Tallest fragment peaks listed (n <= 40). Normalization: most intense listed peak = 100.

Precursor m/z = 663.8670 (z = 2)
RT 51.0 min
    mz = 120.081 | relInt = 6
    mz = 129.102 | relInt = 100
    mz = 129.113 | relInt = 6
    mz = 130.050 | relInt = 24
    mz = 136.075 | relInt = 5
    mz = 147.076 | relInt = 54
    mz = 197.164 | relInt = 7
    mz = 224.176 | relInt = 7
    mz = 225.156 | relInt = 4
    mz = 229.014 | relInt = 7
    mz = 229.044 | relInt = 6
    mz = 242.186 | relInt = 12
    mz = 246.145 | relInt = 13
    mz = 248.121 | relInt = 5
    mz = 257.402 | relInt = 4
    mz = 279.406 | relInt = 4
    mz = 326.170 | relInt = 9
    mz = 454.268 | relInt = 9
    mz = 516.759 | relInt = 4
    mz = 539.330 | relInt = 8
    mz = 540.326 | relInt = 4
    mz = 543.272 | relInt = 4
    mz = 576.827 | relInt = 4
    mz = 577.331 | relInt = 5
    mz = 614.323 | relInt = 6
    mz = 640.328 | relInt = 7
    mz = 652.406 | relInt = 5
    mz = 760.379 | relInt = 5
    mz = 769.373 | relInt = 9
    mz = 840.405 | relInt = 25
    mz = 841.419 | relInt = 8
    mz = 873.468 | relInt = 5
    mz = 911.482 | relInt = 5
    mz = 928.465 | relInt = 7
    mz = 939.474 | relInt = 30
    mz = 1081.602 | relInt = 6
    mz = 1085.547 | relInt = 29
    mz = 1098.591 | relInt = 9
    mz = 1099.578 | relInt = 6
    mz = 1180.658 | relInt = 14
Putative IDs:
1) KLPDLKDAEAVQ (prob. 0.90)
Formula: C58H99N15O20
Calculated monoisotopic mass: 1325.7191 Da
Precursor error: +0.3 ppm
Intensity explained: 40%
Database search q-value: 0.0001
From protein: Mitochondrial import receptor subunit TOM20 homolog (TOMM20, Q15388)
Protein's organism: Homo sapiens
Matched peaks: 130.050 (y1-NH3), 147.076 (y1), 224.176 (b2-H2O), 225.156 (b2-NH3), 242.186 (b2), 246.145 (y2), 326.170 (internal-LPD), 454.268 (b4), 543.272 (y10++), 640.328 (internal-PDLKDA), 760.379 (y7), 873.468 (y8), 1085.547 (y10), 1180.658 (b11)

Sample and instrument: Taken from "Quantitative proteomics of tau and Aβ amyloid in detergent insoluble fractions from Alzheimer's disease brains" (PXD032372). This sample is of Homo sapiens origin. For digestion, Lys-N was used. Peptides were fragmented with HCD and the spectra were recorded on Orbitrap Eclipse.